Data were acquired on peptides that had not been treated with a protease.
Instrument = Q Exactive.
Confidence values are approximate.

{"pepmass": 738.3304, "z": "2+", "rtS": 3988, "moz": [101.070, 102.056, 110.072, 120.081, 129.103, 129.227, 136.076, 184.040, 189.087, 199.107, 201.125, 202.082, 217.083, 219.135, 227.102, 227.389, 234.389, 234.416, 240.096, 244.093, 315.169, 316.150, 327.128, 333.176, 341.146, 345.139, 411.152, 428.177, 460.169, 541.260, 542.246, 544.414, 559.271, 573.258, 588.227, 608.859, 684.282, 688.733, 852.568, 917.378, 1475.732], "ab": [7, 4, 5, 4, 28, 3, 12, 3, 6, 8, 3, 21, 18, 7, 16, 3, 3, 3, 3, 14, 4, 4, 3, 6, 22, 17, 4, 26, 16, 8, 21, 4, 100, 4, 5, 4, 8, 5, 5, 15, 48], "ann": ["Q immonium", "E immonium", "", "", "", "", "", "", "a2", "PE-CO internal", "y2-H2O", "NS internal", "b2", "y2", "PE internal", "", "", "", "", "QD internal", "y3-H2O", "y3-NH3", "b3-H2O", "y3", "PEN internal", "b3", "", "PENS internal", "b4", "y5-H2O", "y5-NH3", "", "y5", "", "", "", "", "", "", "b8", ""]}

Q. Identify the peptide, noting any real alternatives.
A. SEQDTENIPENSL
Estimated confidence: 99%